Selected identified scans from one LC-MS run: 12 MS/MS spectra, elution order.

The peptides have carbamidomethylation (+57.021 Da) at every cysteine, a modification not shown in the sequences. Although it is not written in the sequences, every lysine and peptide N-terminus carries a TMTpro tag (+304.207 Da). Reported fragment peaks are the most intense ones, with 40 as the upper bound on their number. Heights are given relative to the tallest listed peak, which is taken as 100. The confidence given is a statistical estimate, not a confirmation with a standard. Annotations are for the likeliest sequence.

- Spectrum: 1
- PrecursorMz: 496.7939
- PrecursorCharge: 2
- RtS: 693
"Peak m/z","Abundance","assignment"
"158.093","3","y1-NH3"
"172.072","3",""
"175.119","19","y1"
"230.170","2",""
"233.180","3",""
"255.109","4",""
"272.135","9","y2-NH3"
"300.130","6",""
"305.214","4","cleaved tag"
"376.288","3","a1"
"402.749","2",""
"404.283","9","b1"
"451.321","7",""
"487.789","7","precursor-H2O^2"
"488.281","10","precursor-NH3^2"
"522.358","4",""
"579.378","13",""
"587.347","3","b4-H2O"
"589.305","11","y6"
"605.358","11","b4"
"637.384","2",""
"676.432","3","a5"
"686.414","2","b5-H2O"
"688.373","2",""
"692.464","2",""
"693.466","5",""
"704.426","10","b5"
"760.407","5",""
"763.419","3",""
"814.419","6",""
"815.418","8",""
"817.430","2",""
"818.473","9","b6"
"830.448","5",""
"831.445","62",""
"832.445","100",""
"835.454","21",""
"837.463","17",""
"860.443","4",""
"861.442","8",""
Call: VGGSVNR, probability 0.98
PTMs: only the fixed ones
Molecular formula: C35[13C]7H74N12[15N]2O13
Monoisotopic mass: 991.5735 Da
Protein: HEAT repeat-containing protein 5B (Heatr5b, Q8C547)
Measured neutral mass: 991.573 Da
Order not fixed by the main ion series: G2-S4

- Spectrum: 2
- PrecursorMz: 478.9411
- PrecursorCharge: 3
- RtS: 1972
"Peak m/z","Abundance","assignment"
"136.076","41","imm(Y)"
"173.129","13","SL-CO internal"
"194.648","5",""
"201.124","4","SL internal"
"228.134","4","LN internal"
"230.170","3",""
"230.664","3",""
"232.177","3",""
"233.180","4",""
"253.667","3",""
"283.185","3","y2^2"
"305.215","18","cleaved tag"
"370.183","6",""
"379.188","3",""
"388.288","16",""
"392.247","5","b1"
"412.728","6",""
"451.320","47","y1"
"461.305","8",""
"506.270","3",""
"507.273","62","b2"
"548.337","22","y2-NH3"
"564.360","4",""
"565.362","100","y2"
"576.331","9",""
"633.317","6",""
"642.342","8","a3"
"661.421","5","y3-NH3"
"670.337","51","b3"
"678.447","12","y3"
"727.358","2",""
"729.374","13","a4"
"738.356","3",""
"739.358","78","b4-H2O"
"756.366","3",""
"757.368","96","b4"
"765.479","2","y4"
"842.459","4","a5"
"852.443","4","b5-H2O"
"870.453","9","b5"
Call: SDYSLNK, probability 0.98
PTMs: only the fixed ones
Molecular formula: C51[13C]14H105N11[15N]4O20
Monoisotopic mass: 1433.8011 Da
Protein: Syndetin (Vps50, Q8CI71)
Measured neutral mass: 1433.801 Da
Order not fixed by the main ion series: none

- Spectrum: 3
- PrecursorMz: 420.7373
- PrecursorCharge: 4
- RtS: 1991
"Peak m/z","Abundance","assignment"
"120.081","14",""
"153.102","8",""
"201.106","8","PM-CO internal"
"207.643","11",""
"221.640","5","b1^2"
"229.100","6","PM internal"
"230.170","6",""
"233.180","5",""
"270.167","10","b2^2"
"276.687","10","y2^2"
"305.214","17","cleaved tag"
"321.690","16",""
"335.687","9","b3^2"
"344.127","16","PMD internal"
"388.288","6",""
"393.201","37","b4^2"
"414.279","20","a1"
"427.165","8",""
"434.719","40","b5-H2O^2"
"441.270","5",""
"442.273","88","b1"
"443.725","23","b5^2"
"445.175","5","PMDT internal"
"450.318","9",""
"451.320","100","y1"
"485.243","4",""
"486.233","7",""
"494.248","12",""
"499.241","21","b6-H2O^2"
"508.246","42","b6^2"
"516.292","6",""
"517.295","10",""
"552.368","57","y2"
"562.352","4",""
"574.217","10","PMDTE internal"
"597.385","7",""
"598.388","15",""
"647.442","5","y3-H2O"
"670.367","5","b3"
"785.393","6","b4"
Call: HPMDTEITK, probability 0.99
PTMs: only the fixed ones
Molecular formula: C61[13C]14H124N14[15N]4O22S
Monoisotopic mass: 1678.9209 Da
Protein: AP-2 complex subunit alpha-2 (Ap2a2, P17427)
Measured neutral mass: 1678.920 Da
Order not fixed by the main ion series: none

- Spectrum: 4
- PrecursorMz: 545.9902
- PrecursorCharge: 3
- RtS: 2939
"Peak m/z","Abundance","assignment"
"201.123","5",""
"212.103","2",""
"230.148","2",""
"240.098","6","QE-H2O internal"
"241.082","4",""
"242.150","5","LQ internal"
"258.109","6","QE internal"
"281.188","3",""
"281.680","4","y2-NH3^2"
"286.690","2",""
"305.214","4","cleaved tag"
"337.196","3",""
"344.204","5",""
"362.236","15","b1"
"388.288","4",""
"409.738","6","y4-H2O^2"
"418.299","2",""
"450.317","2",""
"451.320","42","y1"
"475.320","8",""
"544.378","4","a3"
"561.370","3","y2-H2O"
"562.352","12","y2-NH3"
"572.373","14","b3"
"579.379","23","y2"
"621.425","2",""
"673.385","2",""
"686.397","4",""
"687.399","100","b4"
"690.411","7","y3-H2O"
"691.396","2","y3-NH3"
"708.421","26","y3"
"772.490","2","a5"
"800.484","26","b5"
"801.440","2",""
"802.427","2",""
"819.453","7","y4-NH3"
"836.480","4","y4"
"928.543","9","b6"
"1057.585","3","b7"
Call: GPLDLQEQK, probability 0.99
PTMs: only the fixed ones
Molecular formula: C60[13C]14H124N14[15N]4O22
Monoisotopic mass: 1634.9489 Da
Protein: Cullin-7 (Cul7, Q8VE73)
Measured neutral mass: 1634.949 Da
Order not fixed by the main ion series: P2-L3

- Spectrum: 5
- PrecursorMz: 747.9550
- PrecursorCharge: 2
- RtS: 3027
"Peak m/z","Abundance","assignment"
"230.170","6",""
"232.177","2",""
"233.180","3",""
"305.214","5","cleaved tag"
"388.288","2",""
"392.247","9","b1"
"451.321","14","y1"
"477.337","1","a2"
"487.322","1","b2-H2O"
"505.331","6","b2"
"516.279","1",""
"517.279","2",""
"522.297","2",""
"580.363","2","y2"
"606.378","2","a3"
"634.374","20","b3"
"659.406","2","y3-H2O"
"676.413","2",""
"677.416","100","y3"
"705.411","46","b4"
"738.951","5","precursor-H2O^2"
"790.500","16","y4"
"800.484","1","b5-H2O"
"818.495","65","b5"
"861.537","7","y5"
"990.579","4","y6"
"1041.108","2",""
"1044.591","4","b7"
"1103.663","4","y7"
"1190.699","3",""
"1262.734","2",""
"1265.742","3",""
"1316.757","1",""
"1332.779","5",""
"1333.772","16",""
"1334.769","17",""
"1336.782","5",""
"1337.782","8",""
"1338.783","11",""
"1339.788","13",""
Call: SLEAIPEK, probability 0.99
PTMs: only the fixed ones
Molecular formula: C55[13C]14H117N11[15N]4O20
Monoisotopic mass: 1493.8950 Da
Protein: Inactive phospholipase C-like protein 2 (Plcl2, Q8K394)
Measured neutral mass: 1493.895 Da
Order not fixed by the main ion series: none

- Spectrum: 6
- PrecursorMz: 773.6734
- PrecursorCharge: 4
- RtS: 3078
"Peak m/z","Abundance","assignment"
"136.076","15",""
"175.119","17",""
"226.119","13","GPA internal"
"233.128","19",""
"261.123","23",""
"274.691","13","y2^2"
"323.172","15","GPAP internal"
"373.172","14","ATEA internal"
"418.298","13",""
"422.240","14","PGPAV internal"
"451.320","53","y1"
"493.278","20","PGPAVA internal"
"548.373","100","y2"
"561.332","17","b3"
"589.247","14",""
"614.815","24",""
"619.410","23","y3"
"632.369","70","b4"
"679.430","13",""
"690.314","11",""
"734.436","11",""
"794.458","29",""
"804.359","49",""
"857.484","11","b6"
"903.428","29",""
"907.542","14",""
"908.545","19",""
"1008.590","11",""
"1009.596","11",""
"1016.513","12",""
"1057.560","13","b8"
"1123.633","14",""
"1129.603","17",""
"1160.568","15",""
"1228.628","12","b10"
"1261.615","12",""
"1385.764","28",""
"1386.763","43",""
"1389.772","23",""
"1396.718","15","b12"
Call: QGAAPQAENGPAPGPAVAPSVATEAPK, probability 0.90
PTMs: only the fixed ones
Molecular formula: C123[13C]14H221N33[15N]4O43
Monoisotopic mass: 3090.6595 Da
Protein: Spliceosome associated factor 3, U4/U6 recycling protein (Sart3, Q9JLI8)
Measured neutral mass: 3090.664 Da
Order not fixed by the main ion series: Q1-A3, P5-Q6, A7-E8, N9-G10, P11-A12, P13-E24

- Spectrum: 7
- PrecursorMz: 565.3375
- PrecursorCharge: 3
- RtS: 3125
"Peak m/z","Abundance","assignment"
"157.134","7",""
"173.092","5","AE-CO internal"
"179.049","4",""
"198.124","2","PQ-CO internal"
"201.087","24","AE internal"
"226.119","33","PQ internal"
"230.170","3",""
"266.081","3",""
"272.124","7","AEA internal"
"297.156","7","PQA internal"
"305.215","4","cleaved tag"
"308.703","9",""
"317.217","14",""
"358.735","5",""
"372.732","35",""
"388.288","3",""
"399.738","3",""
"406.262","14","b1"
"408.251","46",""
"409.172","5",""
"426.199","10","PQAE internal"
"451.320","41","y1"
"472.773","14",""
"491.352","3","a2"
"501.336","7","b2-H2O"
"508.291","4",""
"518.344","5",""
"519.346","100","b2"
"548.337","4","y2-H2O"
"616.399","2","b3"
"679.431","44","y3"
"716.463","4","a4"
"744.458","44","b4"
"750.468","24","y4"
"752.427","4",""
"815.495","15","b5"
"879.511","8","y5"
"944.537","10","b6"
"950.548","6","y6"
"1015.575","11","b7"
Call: TLPQAEALDK, probability 0.99
PTMs: only the fixed ones
Molecular formula: C63[13C]14H130N14[15N]4O23
Monoisotopic mass: 1692.9907 Da
Protein: GTP:AMP phosphotransferase AK3, mitochondrial (Ak3, Q9WTP7)
Measured neutral mass: 1692.991 Da
Order not fixed by the main ion series: L8-D9

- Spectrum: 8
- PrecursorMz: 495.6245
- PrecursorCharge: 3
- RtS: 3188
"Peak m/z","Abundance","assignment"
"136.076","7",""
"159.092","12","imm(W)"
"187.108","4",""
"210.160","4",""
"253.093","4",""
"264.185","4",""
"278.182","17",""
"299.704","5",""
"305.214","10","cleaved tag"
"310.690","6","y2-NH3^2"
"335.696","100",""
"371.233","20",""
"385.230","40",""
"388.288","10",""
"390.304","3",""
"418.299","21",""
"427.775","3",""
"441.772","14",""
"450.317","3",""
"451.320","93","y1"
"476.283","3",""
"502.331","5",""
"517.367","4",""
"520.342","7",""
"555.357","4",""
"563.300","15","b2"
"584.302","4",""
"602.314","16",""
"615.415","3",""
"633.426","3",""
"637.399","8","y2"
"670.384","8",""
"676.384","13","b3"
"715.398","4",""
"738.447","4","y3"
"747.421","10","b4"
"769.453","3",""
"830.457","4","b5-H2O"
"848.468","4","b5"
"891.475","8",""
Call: EEIATWK, probability 0.98
PTMs: only the fixed ones
Molecular formula: C56[13C]14H111N11[15N]4O19
Monoisotopic mass: 1483.8532 Da
Protein: Tyrosine 3-monooxygenase (Th, P24529)
Measured neutral mass: 1483.852 Da
Order not fixed by the main ion series: E1-E2

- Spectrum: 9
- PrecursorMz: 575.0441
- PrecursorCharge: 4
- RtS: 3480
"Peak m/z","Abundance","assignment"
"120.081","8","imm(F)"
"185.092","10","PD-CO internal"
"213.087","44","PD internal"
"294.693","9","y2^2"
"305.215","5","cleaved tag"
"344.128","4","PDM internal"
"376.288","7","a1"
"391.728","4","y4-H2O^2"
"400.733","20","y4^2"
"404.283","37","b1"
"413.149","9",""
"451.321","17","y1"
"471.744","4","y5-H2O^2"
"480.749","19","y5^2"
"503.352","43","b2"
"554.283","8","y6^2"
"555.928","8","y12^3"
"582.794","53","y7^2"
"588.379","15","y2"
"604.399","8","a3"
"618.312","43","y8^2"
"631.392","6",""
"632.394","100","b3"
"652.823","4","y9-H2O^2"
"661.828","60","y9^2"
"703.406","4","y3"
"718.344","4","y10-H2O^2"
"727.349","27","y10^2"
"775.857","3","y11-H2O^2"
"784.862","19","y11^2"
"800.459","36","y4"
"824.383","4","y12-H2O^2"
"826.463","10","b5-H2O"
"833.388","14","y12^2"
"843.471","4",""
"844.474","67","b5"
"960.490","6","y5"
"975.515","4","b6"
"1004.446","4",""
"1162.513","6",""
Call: VVEPDMSAGFCPDHK, probability 0.99
PTMs: only the fixed ones
Molecular formula: C88[13C]14H159N21[15N]4O30S2
Monoisotopic mass: 2296.1477 Da
Protein: Ryanodine receptor 2 (Ryr2, E9Q401)
Measured neutral mass: 2296.147 Da
Order not fixed by the main ion series: none

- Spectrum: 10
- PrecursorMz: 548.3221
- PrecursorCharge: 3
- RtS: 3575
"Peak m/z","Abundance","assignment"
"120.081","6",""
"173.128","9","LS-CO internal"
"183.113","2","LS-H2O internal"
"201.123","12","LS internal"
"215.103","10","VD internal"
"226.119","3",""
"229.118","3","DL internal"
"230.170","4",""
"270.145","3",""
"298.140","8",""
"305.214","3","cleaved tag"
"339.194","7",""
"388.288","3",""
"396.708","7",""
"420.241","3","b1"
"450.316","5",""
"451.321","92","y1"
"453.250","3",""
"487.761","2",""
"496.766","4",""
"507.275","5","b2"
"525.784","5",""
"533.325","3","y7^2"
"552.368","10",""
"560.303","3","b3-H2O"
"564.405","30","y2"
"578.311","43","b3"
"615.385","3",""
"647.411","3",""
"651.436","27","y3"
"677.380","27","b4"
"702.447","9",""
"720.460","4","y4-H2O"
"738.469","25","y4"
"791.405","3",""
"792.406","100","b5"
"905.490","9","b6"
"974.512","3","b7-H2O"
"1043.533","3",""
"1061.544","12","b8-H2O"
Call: DSAVDLSSLK, probability 0.99
PTMs: only the fixed ones
Molecular formula: C59[13C]14H125N13[15N]4O24
Monoisotopic mass: 1641.9434 Da
Protein: Protein bassoon (Bsn, O88737)
Measured neutral mass: 1641.944 Da
Order not fixed by the main ion series: none

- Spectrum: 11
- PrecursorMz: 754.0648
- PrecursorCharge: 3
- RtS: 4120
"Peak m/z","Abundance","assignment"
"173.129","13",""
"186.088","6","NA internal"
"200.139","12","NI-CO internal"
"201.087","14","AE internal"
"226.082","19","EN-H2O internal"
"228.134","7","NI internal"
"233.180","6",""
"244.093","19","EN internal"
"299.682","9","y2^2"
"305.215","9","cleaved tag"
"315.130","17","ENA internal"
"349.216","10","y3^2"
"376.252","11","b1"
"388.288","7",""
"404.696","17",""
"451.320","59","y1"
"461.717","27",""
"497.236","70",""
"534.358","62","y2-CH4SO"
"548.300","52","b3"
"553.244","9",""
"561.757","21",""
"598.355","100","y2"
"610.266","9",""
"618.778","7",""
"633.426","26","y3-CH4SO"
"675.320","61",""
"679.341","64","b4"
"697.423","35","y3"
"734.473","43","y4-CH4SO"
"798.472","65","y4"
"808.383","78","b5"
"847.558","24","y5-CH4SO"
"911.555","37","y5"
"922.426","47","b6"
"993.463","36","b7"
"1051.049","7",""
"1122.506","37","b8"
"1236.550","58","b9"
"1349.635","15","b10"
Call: AGDMENAENILTVM[Oxidation]K, probability 0.99
PTMs: oxidation on M14
Molecular formula: C83[13C]14H164N20[15N]4O32S2
Monoisotopic mass: 2259.1736 Da
Protein: Leucine-rich PPR motif-containing protein, mitochondrial (Lrpprc, Q6PB66)
Measured neutral mass: 2259.173 Da
Order not fixed by the main ion series: G2-D3

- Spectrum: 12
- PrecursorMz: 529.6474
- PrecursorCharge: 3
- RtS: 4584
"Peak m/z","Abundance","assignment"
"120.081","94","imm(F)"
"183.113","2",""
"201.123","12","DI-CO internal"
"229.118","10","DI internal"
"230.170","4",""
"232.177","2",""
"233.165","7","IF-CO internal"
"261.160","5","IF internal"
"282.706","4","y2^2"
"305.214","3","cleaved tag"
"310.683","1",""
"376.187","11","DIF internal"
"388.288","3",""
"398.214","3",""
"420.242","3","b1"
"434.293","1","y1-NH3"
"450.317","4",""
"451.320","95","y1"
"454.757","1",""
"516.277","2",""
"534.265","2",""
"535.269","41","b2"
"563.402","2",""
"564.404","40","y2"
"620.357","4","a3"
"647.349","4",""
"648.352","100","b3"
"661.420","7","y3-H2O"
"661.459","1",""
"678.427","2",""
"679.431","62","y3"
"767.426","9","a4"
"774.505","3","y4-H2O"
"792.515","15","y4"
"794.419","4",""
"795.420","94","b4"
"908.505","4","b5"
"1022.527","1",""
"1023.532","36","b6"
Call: DDIFLDLK, probability 0.99
PTMs: only the fixed ones
Molecular formula: C61[13C]14H121N11[15N]4O21
Monoisotopic mass: 1585.9213 Da
Protein: Mpv17-like protein (Mpv17l, Q99MS3)
Measured neutral mass: 1585.920 Da
Order not fixed by the main ion series: none

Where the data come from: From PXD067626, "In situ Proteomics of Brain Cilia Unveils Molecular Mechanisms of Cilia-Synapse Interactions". Organism(s): Mus musculus. Sample conditions: extract: streptavidin-enriched biotinylated proteins; fraction: fraction 5. Proteins were digested with trypsin. Peptide fragmentation: HCD.